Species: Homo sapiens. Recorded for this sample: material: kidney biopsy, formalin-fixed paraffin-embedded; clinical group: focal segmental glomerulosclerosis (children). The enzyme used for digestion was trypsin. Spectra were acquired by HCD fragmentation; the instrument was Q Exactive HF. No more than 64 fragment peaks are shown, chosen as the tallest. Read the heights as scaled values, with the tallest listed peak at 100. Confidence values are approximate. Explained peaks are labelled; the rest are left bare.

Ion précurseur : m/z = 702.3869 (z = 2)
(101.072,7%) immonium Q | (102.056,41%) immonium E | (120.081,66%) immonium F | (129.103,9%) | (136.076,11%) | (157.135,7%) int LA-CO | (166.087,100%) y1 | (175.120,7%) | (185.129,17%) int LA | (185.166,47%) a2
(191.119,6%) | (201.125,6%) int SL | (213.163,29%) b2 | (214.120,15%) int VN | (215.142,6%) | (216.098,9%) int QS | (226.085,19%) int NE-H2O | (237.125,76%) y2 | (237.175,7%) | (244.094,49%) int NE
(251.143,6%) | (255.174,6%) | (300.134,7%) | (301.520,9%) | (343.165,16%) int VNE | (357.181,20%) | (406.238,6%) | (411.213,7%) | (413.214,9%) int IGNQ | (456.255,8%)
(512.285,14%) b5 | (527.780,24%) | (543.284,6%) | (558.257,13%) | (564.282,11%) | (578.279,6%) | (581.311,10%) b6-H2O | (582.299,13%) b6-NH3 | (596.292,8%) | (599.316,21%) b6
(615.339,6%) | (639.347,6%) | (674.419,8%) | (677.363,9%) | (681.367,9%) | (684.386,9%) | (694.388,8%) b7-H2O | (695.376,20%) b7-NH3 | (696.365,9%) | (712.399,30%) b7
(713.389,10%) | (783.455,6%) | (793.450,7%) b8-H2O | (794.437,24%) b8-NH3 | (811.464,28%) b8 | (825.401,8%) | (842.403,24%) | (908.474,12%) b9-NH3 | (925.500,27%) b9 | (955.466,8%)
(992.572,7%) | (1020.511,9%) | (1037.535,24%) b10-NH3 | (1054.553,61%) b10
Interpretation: VIGNQSLVNELAF
Confidence: almost certain
Chemical formula: C63H102N16O20
Theoretical neutral mass: 1402.7456 Da
Explained intensity: 72%
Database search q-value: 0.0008
From protein: Delta(3,5)-Delta(2,4)-dienoyl-CoA isomerase, mitochondrial (ECH1, Q13011)
Position in protein: 215-227
Species: Homo sapiens
Residues whose order the peaks leave open: V1-I2, G3-Q5